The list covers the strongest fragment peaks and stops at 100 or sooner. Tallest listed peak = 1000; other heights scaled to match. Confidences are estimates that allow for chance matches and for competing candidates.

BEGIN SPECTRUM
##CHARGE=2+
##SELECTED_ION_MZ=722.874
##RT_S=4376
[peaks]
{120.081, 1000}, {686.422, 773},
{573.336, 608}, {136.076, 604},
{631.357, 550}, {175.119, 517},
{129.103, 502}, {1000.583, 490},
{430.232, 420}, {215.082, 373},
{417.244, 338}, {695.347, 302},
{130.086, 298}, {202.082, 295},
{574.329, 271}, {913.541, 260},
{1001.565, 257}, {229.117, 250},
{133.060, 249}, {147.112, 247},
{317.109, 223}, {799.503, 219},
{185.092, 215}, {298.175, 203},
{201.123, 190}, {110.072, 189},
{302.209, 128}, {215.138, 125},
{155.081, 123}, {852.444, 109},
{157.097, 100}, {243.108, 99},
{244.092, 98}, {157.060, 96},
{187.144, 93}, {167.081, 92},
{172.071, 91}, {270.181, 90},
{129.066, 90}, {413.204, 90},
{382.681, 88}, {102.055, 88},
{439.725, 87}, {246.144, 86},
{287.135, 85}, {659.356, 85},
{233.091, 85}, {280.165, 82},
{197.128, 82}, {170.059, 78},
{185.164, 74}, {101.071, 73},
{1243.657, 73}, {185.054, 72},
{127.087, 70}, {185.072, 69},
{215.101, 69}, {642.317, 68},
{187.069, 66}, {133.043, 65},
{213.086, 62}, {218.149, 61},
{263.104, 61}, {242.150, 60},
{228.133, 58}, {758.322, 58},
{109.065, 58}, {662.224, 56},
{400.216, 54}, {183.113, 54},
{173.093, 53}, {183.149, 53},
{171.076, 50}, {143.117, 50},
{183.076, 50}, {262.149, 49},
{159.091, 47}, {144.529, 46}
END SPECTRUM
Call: SNDQSNILGVLER (prob. 0.99)
Modified residues: none
Matched intensity: 31%
Bonds covered: 9 of 12
Measured neutral mass: 1443.733 Da
Residues whose order the peaks leave open: S1-N2, G9-V10, L11-E12
Ion assignments: 686.422 y6; 573.336 y5; 175.119 y1; 1000.583 y9; 417.244 y3; 202.082 b2; 913.541 y8; 317.109 b3; 799.503 y7; 270.181 LGV internal; 102.055 Imm-E; 287.135 y2-NH3; 101.071 Imm-Q; 1243.657 y11; 185.054 b2-NH3; 400.216 y3-NH3

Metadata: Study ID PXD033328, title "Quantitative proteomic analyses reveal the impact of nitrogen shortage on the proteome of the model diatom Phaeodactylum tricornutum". Source species: Phaeodactylum tricornutum. Enzymatic digestion was performed using trypsin. Spectra were recorded on Q Exactive HF using HCD fragmentation.